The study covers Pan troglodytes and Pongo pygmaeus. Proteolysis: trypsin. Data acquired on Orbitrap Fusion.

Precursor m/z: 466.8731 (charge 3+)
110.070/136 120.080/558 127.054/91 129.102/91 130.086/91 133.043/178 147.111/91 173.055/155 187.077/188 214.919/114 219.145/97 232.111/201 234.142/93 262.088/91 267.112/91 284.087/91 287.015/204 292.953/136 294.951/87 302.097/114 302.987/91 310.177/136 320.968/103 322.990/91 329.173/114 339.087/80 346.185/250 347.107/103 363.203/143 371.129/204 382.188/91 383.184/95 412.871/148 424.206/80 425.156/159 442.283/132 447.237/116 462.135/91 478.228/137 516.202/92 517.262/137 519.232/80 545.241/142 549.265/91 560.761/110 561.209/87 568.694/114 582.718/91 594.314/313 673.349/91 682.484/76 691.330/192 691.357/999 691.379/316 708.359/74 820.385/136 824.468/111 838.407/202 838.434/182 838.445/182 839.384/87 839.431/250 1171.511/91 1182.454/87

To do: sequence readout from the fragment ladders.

The precursor m/z of 466.8731 at charge 3+ translates to a neutral mass of 1397.597 Da.

In the y series, reading runs from the C-terminus and begins at water plus a proton (19.018):
y1 147.111: +128.093 = K
y2 310.177: +163.066 = Y
y3 447.237: +137.060 = H
y4 594.314: +147.077 = F
y5 691.357: +97.043 = P
y6 838.434: +147.077 = F
Step from the last y ion to MH+: 560.17 = a stretch of undetermined residues

b series read N-terminus first; origin at a proton (1.007):
b2 173.055: +172.048 = a gap that fits D + G (order open)
b3 302.097: +129.042 = E
b4 462.135: +160.038 = C(+57.02)

b 462.135 plus y 838.434 differs from the neutral mass plus two protons by 99.04 = V

What the steps support is <gap 172.048>EC[+57.0215]VFPFHYK; they leave the rest open.

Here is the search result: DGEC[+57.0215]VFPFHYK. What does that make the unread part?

Gap 172.048 -> DG (172.048)
Total: 1397.607 Da calculated, 1397.597 Da from the precursor.

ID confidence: 99%
Peaks accounted for: y1 = 147.111; y2 = 310.177; y3 = 447.237; y4 = 594.314; y5 = 691.357; y5++ = 346.185; y6 = 838.434; y8++ = 549.265; b2 = 173.055; b3 = 302.097; b4 = 462.135; y1-H2O = 129.102; y1-NH3 = 130.086; b3-H2O = 284.087; int. PFH = 382.188; imm H = 110.070; imm F = 120.080; imm C(cam) = 133.043